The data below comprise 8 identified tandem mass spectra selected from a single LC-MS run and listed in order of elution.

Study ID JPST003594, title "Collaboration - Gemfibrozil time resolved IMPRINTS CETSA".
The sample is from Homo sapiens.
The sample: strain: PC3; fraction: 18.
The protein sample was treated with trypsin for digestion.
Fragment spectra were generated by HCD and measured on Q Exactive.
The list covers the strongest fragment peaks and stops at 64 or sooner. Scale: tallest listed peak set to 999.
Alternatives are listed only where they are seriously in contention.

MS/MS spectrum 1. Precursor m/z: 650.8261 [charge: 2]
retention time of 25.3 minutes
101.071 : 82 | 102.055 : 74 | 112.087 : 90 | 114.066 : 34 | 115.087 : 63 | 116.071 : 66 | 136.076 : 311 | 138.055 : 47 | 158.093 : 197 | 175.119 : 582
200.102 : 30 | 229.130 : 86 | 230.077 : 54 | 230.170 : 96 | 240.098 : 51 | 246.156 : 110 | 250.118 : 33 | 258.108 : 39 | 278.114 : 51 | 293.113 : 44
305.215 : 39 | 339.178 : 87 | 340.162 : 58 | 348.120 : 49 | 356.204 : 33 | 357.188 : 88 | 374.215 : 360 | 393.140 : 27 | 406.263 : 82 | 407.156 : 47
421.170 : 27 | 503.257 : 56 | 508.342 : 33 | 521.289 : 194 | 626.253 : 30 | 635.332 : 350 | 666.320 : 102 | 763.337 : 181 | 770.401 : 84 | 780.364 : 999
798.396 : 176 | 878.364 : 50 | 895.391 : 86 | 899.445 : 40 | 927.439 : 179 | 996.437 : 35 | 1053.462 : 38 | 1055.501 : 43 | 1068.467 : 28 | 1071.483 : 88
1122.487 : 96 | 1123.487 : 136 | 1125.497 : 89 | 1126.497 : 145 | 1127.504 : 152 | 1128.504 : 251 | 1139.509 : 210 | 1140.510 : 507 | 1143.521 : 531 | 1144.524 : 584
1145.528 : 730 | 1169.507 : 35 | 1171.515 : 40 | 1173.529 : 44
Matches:
  [TMTpro]-TDNYEQAR [very strong, 99%]
Chemical formula: C48[13C]7H86N14[15N]2O20
Peak identities:
101.07  immonium Q
102.06  immonium E
112.09  immonium R-NH3
136.08  immonium Y
158.09  y1-NH3
175.12  y1
200.10  internal QA
229.13  y2-NH3
230.08  internal DN
240.10  internal EQ-H2O
246.16  y2
250.12  internal NY-CO
258.11  internal EQ
278.11  internal NY
293.11  internal YE
305.22  tag ion
356.20  y3-H2O
357.19  y3-NH3
374.22  y3
393.14  internal DNY
406.26  b1
407.16  internal NYE
421.17  internal YEQ
503.26  y4
521.29  b2
635.33  b3
666.32  y5
763.34  y6-NH3
770.40  a4
780.36  y6
798.40  b4
878.36  y7-NH3
895.39  y7
899.45  a5
927.44  b5
1055.50  b6

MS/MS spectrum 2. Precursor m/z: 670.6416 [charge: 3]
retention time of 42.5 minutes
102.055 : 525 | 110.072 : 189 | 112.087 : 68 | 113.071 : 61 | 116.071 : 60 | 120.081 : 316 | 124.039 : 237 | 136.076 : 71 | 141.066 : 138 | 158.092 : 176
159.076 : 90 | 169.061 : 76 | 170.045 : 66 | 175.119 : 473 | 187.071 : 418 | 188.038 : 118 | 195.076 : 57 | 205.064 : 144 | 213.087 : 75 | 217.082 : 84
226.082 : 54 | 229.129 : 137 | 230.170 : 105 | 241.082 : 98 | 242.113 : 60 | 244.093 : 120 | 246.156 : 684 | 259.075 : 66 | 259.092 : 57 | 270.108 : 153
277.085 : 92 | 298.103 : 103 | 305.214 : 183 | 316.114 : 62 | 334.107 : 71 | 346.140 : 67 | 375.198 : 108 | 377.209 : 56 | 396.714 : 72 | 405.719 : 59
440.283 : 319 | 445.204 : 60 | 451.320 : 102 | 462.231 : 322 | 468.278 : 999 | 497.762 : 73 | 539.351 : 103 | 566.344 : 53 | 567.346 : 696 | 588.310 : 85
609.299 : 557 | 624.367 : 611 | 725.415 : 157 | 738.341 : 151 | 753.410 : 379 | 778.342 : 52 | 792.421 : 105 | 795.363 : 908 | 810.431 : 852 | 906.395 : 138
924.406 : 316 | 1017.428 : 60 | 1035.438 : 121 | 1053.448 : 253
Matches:
  [TMTpro]-YVGEGM[Oxidation]EEGEFSEAR [very strong, 99%]
Chemical formula: C79[13C]7H129N19[15N]2O32S
Peak identities:
102.06  immonium E
112.09  immonium R-NH3
120.08  immonium F
136.08  immonium Y
158.09  y1-NH3
159.08  internal GE-CO
169.06  internal GE-H2O
175.12  y1
187.07  internal GE
205.06  internal GM[Oxidation]
217.08  internal SE
226.08  internal GEG-H2O
229.13  y2-NH3
241.08  internal EE-H2O
244.09  internal GEG
246.16  y2
259.08  internal M[Oxidation]E-H2O
259.09  internal EE
277.09  internal M[Oxidation]E
298.10  internal EEG-H2O
305.21  tag ion
316.11  internal EEG
334.11  internal EGM[Oxidation]
375.20  y3
440.28  a1
445.20  y4-NH3
462.23  y4
468.28  b1
539.35  a2
567.35  b2
609.30  y5
624.37  b3
725.42  a4
738.34  y6
753.41  b4
778.34  y7-NH3
792.42  b5-H2O
795.36  y7
810.43  b5
906.40  y8-H2O
924.41  y8
1035.44  y9-H2O
1053.45  y9

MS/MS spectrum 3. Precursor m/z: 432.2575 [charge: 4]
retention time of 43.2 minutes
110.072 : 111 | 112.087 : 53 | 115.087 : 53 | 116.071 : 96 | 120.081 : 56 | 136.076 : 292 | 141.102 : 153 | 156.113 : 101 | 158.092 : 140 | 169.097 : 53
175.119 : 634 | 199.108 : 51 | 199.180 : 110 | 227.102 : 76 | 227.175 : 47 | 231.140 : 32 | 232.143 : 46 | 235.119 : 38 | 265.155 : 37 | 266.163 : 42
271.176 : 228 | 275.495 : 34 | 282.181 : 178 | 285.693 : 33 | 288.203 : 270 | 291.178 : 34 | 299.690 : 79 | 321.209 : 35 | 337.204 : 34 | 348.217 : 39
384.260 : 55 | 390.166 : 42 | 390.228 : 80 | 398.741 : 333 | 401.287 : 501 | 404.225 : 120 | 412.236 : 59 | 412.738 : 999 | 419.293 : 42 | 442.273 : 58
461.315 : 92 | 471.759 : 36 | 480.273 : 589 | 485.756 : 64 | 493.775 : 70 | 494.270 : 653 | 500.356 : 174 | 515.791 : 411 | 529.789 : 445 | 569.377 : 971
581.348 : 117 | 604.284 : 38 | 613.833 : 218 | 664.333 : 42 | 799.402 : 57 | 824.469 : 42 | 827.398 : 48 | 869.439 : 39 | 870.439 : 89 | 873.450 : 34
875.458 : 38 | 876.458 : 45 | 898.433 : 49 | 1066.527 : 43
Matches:
  [TMTpro]-RHPEYAVS[Dehydrated]VLLR [strong, 90%]
Chemical formula: C73[13C]7H129N21[15N]2O19
Peak identities:
110.07  immonium H
112.09  immonium R-NH3
136.08  immonium Y
141.10  internal VS[Dehydrated]-CO
158.09  y1-NH3
169.10  internal VS[Dehydrated]
175.12  y1
199.11  internal PE-CO
199.18  internal LL-CO
227.10  internal PE
227.18  internal LL
235.12  internal HP
271.18  y2-NH3
275.50  b4^3
282.18  internal S[Dehydrated]VL
288.20  y2
291.18  b2-NH3^2
299.69  b2^2
348.22  b3^2
384.26  y3-NH3
390.17  internal PEY
401.29  y3
404.23  b4-NH3^2
412.74  b4^2
461.32  b1
480.27  b10^3
485.76  b5-NH3^2
494.27  b5^2
500.36  y4
529.79  b6^2
569.38  y5
581.35  b2-NH3
613.83  b8^2
824.47  b4

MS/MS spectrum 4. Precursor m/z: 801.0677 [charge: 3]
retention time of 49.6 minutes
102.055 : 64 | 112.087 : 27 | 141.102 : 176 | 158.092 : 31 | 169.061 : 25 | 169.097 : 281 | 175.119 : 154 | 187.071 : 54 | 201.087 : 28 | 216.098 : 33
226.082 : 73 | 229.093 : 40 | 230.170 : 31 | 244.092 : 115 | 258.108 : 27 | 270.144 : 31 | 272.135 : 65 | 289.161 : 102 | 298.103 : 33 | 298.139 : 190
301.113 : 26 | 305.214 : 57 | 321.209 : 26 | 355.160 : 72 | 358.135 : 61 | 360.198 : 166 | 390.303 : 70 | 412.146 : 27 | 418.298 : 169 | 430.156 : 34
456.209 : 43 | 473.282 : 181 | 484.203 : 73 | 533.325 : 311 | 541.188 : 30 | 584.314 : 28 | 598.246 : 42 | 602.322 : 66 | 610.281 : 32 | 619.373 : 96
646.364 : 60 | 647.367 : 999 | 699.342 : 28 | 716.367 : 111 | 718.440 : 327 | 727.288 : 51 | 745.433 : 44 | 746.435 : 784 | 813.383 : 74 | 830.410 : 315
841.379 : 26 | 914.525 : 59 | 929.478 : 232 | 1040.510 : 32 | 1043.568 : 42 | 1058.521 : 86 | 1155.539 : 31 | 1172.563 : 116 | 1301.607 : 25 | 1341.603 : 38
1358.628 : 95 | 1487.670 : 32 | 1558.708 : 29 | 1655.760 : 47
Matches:
  [TMTpro]-IN[Deamidated]NVPAEGENEVNNELANR [strong, 95%]
Chemical formula: C93[13C]7H162N28[15N]2O38
Peak identities:
102.06  immonium E
112.09  immonium R-NH3
141.10  internal PA-CO
158.09  y1-NH3
169.06  internal EG-H2O
169.10  internal PA
175.12  y1
187.07  internal EG
201.09  internal AE
216.10  internal EN-CO
226.08  internal EN-H2O
229.09  internal NN
244.09  internal EN
258.11  internal AEG
272.14  y2-NH3
289.16  y2
298.14  internal PAE
301.11  internal GEN
305.21  tag ion
355.16  internal PAEG
358.14  internal NNE
360.20  y3
390.30  a1
418.30  b1
430.16  internal EGEN
473.28  y4
484.20  internal PAEGE
533.33  b2
584.31  y5-H2O
598.25  internal PAEGEN
602.32  y5
619.37  a3
647.37  b3
699.34  y6-NH3
716.37  y6
718.44  a4
746.44  b4
813.38  y7-NH3
830.41  y7
914.53  b6
929.48  y8
1040.51  y9-H2O
1043.57  b7
1058.52  y9
1155.54  y10-NH3
1172.56  y10
1301.61  y11
1341.60  y12-NH3
1358.63  y12
1487.67  y13
1558.71  y14
1655.76  y15

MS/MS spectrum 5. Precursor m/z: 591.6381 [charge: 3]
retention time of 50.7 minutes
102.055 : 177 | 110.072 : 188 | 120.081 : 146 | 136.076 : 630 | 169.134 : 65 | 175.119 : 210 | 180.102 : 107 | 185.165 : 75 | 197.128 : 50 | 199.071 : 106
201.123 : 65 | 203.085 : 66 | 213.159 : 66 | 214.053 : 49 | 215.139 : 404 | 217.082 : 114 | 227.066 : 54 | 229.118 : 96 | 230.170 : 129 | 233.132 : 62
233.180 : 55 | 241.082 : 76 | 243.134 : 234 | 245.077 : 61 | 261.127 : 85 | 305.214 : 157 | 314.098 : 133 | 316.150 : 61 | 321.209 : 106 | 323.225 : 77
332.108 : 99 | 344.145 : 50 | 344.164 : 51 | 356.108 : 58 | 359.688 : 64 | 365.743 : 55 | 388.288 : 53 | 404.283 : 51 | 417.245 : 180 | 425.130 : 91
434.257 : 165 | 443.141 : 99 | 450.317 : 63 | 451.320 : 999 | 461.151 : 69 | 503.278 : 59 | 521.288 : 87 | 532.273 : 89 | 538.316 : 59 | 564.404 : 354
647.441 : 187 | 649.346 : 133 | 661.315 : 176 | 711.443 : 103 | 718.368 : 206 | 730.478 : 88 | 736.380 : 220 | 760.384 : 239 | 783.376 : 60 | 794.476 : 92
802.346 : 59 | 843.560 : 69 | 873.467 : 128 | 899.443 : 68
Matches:
  [TMTpro]-ESQSYLVEDLER via the M+1 peak [very strong, 99%]
Chemical formula: C70[13C]7H123N17[15N]2O28
Peak identities:
102.06  immonium E
136.08  immonium Y
175.12  y1
305.21  tag ion
344.15  internal VED
417.25  y3
434.26  b1
503.28  b2-H2O
521.29  b2
532.27  y4
649.35  b3
661.32  y5
718.37  b4-H2O
736.38  b4
760.38  y6
873.47  y7
899.44  b5

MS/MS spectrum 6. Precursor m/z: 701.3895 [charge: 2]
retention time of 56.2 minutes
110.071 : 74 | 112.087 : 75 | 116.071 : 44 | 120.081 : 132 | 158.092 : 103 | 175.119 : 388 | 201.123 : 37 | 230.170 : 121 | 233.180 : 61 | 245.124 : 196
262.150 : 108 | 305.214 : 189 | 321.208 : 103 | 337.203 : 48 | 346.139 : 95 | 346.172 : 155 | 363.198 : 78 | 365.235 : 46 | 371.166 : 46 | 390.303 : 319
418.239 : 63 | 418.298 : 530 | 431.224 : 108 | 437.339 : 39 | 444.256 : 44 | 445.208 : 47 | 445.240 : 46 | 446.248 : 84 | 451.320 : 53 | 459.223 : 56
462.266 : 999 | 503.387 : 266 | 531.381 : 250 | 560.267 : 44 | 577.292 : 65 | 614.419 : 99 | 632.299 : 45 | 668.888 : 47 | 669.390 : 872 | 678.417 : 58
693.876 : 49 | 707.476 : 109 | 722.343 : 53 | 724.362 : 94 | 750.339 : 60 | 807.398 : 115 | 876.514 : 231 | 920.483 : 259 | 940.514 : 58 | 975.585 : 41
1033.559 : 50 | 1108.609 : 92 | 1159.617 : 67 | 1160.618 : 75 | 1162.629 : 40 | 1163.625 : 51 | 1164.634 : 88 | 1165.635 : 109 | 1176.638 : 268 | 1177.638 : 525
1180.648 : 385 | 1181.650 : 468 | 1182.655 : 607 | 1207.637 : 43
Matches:
  [TMTpro]-IIM[Oxidation]FDVTSR [very strong, 99%]
Chemical formula: C56[13C]7H105N13[15N]2O18S
Peak identities:
112.09  immonium R-NH3
120.08  immonium F
158.09  y1-NH3
175.12  y1
245.12  y2-NH3
262.15  y2
305.21  tag ion
346.17  y3-NH3
363.20  y3
390.30  a1
418.30  b1
444.26  y4-H2O
445.24  y4-NH3
462.27  y4
503.39  a2
531.38  b2
560.27  y5-NH3
577.29  y5
614.42  b3-CH4SO
669.39  precursor-CH4SO^2
678.42  b3
724.36  y6
807.40  y7-CH4SO
876.51  b5-CH4SO
920.48  y8-CH4SO
940.51  b5
975.59  b6-CH4SO

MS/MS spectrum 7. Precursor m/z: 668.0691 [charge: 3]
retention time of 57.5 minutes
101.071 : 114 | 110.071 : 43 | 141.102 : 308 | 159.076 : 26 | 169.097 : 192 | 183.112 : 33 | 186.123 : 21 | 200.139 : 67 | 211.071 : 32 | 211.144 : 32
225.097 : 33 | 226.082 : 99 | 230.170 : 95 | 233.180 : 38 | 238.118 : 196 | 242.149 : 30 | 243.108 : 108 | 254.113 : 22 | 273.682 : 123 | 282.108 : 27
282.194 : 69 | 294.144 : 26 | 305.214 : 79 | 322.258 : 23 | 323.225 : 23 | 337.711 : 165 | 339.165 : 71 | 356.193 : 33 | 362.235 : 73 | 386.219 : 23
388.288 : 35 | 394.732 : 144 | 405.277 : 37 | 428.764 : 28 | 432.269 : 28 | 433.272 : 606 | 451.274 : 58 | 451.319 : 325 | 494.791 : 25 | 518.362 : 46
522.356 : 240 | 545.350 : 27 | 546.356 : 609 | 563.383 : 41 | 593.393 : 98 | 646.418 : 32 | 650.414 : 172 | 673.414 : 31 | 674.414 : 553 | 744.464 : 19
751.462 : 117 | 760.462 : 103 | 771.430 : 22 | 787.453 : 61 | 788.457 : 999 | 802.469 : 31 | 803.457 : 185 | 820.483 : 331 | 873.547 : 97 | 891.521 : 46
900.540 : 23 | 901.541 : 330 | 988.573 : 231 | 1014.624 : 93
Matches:
  [TMTpro]-GALQNIIPAS[Dehydrated]TGAAK[TMTpro] [strong, 90%]
Chemical formula: C77[13C]14H154N20[15N]4O25
Peak identities:
101.07  immonium Q
141.10  internal PA-CO
159.08  internal TG
169.10  internal PA
211.14  internal IP
238.12  internal PAS[Dehydrated]
242.15  internal LQ
243.11  internal QN
305.21  tag ion
339.17  internal PAS[Dehydrated]T
356.19  internal LQN
362.24  b1
405.28  a2
433.27  b2
451.32  y1
494.79  y8^2
518.36  a3
522.36  y2
546.36  b3
593.39  y3
646.42  a4
650.41  y4
674.41  b4
751.46  y5
760.46  a5
771.43  b5-NH3
788.46  b5
802.47  y6-H2O
803.46  y6-NH3
820.48  y6
873.55  a6
891.52  y7
901.54  b6
988.57  y8
1014.62  b7

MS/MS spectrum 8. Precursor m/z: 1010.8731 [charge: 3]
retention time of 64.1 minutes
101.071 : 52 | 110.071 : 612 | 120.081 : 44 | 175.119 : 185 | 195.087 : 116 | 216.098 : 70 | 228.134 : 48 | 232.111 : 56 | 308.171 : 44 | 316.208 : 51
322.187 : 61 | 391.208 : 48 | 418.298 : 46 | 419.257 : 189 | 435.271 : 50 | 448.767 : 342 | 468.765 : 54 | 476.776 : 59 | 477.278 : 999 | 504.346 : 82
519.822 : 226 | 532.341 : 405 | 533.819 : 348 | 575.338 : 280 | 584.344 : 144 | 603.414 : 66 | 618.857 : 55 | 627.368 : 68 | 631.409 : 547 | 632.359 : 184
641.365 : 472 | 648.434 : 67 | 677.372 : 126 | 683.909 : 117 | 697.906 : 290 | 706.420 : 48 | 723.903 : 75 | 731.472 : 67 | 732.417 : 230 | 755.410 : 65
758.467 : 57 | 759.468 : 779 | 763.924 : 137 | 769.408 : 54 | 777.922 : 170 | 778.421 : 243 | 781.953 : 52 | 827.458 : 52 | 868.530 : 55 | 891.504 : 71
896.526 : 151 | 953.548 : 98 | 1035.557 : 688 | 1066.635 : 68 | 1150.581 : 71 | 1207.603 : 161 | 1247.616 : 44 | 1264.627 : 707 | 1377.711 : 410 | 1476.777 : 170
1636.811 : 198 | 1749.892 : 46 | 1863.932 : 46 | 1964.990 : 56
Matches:
  [TMTpro]-NLVQHGITNLC[Carbamidomethyl]VIGGDGSLTGANIFR [very strong, 99%]
Chemical formula: C125[13C]7H217N37[15N]2O40S
Peak identities:
101.07  immonium Q
110.07  immonium H
120.08  immonium F
175.12  y1
195.09  internal HG
216.10  internal TN
228.13  internal VQ
308.17  internal HGI
322.19  y2
419.26  b1
435.27  y3
448.77  b5^2
468.77  b6-NH3^2
477.28  b6^2
504.35  a2
532.34  b2
533.82  b7^2
575.34  b8-H2O^2
584.34  b8^2
603.41  a3
631.41  b3
632.36  b9-H2O^2
641.37  b9^2
677.37  y6
697.91  b10^2
731.47  a4
759.47  b4
769.41  b11-NH3^2
777.92  b11^2
778.42  y7
827.46  b12^2
868.53  a5
891.50  y8
896.53  b5
953.55  b6
1035.56  y10
1066.64  b7
1150.58  y11
1207.60  y12
1264.63  y13
1377.71  y14
1476.78  y15
1636.81  y16
1749.89  y17
1863.93  y18
1964.99  y19